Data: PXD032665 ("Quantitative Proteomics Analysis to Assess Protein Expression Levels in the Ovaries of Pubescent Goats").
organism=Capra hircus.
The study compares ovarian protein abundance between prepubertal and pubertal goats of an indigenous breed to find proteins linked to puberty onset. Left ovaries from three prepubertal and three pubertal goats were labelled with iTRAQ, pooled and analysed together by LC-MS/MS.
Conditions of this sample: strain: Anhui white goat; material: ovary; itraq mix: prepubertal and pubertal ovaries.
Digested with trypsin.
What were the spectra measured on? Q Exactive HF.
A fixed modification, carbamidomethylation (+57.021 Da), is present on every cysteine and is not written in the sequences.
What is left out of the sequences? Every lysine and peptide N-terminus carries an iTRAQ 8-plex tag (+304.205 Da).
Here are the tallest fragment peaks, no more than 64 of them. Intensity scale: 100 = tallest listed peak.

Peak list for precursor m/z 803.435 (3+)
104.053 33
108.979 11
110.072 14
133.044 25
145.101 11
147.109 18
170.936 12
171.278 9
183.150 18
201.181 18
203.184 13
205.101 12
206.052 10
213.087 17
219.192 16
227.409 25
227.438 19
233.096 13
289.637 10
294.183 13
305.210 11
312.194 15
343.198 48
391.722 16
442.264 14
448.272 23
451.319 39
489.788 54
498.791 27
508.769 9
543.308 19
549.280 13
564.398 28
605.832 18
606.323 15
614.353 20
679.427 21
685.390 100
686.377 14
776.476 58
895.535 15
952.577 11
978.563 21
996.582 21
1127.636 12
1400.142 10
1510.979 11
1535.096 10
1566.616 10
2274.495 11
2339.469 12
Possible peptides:
1) HTAAPLTMTMCLPDLK [0.99]
Modifications: only the fixed ones | Molecular formula: C91[13C]14H178N26[15N]2O29S3 | Calculated monoisotopic mass: 2407.2887 Da | Backbone bonds with an ion: 11 of 15 | Protein match: GDP-fucose protein O-fucosyltransferase 1 (POFUT1, A0A8C2NUP9) | Residues: 314-329 | Species: Capra hircus
Peak assignments:
104.053: immonium M
110.072: immonium H
133.044: immonium C(cam)
205.101: int. TM-CO
213.087: int. PD
233.096: int. TM
305.210: cleaved tag
343.198: b4++
391.722: b5++
442.264: b1+
448.272: b6++
451.319: y1+
489.788: b7-H2O++
498.791: b7++
564.398: y2+
605.832: b9-H2O++
614.353: b3+
679.427: y3+
685.390: b4+
776.476: y4+
895.535: b6+
978.563: b7-H2O+
996.582: b7+
1127.636: b8+